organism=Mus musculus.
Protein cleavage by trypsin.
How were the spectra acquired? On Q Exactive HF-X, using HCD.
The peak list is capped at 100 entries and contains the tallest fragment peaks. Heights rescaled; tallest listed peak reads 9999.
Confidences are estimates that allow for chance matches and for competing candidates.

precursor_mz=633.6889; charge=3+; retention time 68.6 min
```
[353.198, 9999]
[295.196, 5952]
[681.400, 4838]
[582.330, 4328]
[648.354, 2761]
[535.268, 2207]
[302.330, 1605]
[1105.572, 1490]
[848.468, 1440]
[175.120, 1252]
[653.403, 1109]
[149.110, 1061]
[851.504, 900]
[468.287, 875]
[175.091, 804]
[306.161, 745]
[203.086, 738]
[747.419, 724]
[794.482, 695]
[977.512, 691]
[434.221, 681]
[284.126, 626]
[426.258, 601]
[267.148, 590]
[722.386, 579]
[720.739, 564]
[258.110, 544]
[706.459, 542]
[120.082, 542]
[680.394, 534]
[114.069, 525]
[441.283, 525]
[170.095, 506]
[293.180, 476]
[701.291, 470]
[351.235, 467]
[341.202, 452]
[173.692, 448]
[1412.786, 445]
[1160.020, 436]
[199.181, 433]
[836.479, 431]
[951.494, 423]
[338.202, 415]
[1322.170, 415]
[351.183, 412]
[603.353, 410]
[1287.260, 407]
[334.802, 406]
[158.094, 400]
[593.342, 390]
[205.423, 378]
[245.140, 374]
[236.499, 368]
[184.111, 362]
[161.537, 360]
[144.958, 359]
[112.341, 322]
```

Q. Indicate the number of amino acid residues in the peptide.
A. Peptide length = 14 residues.

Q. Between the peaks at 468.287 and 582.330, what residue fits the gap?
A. The match is asparagine (N): gap 114.043, residue mass 114.043.

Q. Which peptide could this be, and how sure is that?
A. [+304.2071]-YNVLGAETVLTQMR
Certainty: almost certain
Runners-up: none found

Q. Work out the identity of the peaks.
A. 681.400 (b3+), 582.330 (b2+), 648.354 (y5+), 535.268 (y4+), 1105.572 (y10+), 848.468 (y7+), 175.120 (y1+), 653.403 (a3+), 851.504 (b5+), 468.287 (b1+), 306.161 (y2+), 747.419 (y6+), 794.482 (b4+), 977.512 (y8+), 434.221 (y3+), 258.110 (internal GAE), 158.094 (y1-NH3+)

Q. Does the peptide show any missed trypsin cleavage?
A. The peptide contains none.

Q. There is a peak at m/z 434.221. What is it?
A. At m/z 434.221 the ion is y3+, which denotes the last 3 residues (QMR), charge 1+.

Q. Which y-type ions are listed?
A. y1, y2, y3, y4, y5, y6, y7, y8 and y10.